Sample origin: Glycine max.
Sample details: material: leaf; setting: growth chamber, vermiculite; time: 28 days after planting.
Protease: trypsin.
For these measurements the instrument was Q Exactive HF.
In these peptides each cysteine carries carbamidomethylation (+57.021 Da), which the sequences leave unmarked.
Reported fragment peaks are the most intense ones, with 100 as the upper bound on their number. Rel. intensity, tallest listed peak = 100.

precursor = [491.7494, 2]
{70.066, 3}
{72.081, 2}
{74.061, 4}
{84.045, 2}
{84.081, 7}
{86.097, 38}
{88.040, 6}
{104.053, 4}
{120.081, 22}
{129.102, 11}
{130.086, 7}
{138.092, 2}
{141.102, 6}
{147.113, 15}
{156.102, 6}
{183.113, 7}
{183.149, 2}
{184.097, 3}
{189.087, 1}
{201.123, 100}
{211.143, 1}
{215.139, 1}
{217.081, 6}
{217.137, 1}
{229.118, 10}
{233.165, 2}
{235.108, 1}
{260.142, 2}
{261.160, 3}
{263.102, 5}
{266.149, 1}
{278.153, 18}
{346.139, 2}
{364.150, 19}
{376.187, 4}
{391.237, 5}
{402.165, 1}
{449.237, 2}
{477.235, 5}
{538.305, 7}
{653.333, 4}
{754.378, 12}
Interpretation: DLTDFLMK
Posterior probability: 99%
PTMs: none | Chemical formula: C44H71N9O14S | Precursor error: +0.1 ppm | Explained intensity: 89% | Bond coverage: 6 of 7 | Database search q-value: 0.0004 | Observed mass: 981.484 Da | Stretches of unproven order: D1-L2
Peak identities: 74.06: Imm-T, 84.08: Imm-K-NH3, 86.10: Imm-L/I, 88.04: a1, 104.05: Imm-M, 120.08: Imm-F, 129.10: y1-H2O, 130.09: y1-NH3, 147.11: y1, 189.09: internal TD-CO, 201.12: a2, 215.14: internal LT, 217.08: internal TD, 229.12: b2, 233.17: internal FL-CO, 235.11: internal DF-CO, 260.14: y2-H2O, 261.16: internal FL, 263.10: internal DF, 278.15: y2, 346.14: internal TDF-H2O, 364.15: internal TDF, 376.19: internal DFL, 391.24: y3, 477.24: internal LTDF, 538.31: y4, 653.33: y5, 754.38: y6